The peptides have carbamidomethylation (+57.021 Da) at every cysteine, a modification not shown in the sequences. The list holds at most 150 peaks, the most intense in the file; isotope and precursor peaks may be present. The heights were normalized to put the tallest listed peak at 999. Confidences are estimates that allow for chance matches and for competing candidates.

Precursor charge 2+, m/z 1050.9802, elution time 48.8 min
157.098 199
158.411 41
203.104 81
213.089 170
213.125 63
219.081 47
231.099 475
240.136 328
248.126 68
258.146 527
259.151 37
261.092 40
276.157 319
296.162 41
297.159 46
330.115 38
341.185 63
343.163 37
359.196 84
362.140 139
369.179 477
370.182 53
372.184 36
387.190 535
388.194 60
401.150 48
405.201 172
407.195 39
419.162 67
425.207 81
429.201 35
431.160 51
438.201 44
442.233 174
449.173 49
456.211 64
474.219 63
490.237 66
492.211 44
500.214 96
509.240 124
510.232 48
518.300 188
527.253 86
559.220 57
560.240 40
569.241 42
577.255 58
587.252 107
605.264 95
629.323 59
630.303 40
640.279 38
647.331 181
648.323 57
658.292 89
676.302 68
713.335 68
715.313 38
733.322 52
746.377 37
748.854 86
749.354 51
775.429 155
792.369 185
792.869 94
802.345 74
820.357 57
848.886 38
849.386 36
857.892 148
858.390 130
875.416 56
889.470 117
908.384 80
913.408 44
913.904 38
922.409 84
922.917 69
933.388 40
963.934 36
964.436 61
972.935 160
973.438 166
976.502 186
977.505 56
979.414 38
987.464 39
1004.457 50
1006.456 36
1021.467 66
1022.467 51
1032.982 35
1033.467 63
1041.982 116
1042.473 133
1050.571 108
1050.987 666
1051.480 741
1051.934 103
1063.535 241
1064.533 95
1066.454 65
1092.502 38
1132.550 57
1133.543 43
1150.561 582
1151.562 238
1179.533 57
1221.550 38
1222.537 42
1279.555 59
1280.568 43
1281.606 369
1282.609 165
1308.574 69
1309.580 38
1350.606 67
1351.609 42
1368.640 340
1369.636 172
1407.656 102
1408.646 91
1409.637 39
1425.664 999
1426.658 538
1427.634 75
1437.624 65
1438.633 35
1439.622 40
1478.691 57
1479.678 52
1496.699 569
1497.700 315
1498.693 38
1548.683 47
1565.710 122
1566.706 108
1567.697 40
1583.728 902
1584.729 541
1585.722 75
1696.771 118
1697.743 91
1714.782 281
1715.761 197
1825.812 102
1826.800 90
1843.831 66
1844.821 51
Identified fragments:
b2: 157.10
int TE-CO: 203.10
int TE-H2O: 213.09
int MS: 219.08
int TE: 231.10
b3-H2O: 240.14
b3: 258.15
b3 iso1: 259.15
int EM: 261.09
y2: 276.16
a4: 359.20
int TEM: 362.14
b4-H2O: 369.18
b4-H2O iso1: 370.18
b4: 387.19
b4 iso1: 388.19
y3: 405.20
int EMSA: 419.16
int TEMS: 449.17
b6-H2O: 587.25
b6: 605.26
y5-H2O: 629.32
y5-NH3: 630.30
y5: 647.33
b7-H2O: 658.29
b7: 676.30
y13++: 713.34
b8-H2O: 715.31
b8: 733.32
y14++: 748.85
y14++ iso1: 749.35
y6: 775.43
y15++: 792.37
y15++ iso1: 792.87
b9-H2O: 802.35
b9: 820.36
b17++: 848.89
b17++ iso1: 849.39
y16++: 857.89
y16++ iso1: 858.39
y7: 889.47
b18++: 913.41
b18++ iso1: 913.90
y17++: 922.41
y17++ iso1: 922.92
b10-H2O: 933.39
y18-H2O++: 963.93
y18-H2O++ iso1: 964.44
y18++: 972.94
y18++ iso1: 973.44
y8: 976.50
y8 iso1: 977.51
parent-H2O++: 1041.98
parent++: 1050.99
parent++ iso1: 1051.48
y9: 1063.54
y9 iso1: 1064.53
y10-H2O: 1132.55
y10: 1150.56
y10 iso1: 1151.56
y11: 1281.61
y11 iso1: 1282.61
y12: 1368.64
y12 iso1: 1369.64
y13-H2O: 1407.66
y13: 1425.66
y13 iso1: 1426.66
y14-H2O: 1478.69
y14: 1496.70
y14 iso1: 1497.70
y14 iso2: 1498.69
y15-H2O: 1565.71
y15-H2O iso1: 1566.71
y15-H2O iso2: 1567.70
y15: 1583.73
y15 iso1: 1584.73
y15 iso2: 1585.72
b17: 1696.77
y16-NH3: 1697.74
y16: 1714.78
b18: 1825.81
b18 iso1: 1826.80
y17: 1843.83
y17 iso1: 1844.82
Best hit: GVTEMSAGSMSSSNKELEEK
Probability: 99%
Theoretical neutral mass: 2099.9351 Da
Explained intensity: 79%
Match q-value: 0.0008
Organism: Bombyx mori
Neutral mass: 2099.946 Da
Peptide ends: one end was not made by the enzyme
Order taken from the database: G1-V2, E16-L17, E19-K20

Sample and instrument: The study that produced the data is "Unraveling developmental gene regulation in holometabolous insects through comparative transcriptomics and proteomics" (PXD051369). The sample was sourced from Bombyx mori. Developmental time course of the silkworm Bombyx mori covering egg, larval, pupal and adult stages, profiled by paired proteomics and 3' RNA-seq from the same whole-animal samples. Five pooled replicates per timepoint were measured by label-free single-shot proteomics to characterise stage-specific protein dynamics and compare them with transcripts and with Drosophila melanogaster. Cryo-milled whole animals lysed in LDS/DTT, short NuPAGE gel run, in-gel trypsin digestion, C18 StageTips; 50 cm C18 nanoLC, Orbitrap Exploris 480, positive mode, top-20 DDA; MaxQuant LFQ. Recorded for this sample: material: whole animal; time: egg, freshly laid (white); stage: egg. Proteolysis was carried out with trypsin. For these measurements the instrument was Orbitrap Exploris 480 and fragmentation was done by HCD.